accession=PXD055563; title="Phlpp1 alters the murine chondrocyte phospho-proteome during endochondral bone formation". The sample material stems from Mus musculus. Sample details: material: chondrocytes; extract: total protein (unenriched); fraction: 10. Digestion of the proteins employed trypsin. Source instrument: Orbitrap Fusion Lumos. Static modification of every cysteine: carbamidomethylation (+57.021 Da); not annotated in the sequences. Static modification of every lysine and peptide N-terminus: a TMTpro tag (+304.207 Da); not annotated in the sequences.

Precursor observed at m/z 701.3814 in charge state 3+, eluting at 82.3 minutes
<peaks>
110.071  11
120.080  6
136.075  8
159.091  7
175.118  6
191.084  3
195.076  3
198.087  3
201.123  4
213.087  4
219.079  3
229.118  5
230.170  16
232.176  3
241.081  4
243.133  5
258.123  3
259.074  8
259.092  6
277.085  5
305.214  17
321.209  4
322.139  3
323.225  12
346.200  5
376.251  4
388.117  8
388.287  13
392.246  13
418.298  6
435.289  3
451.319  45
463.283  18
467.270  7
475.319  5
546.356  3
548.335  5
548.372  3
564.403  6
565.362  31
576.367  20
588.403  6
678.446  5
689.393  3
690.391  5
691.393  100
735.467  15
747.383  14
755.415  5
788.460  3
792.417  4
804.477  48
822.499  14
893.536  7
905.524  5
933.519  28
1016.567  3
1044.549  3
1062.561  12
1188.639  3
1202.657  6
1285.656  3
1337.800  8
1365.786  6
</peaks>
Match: SAIDLEEM(ox)ASGLNK - 99%
Elemental formula: C77[13C]14H154N18[15N]4O31S | Error: +0.1 ppm | Bond coverage: 13 of 13
Marked peaks: [(451.319, "y1"), (565.362, "y2"), (678.446, "y3"), (735.467, "y4"), (822.499, "y5"), (893.536, "y6"), (392.246, "b1"), (463.283, "b2"), (576.367, "b3"), (691.393, "b4"), (804.477, "b5"), (933.519, "b6"), (1062.561, "b7"), (548.335, "y2-NH3"), (1044.549, "b7-H2O"), (435.289, "a2"), (548.372, "a3"), (905.524, "a6"), (191.084, "int. M(ox)A-CO"), (201.123, "int. ID-CO"), (219.079, "int. M(ox)A"), (229.118, "int. ID"), (241.081, "int. EE-H2O"), (243.133, "int. LE"), (259.074, "int. EM(ox)-H2O"), (259.092, "int. EE"), (277.085, "int. EM(ox)"), (305.214, "tag ion")]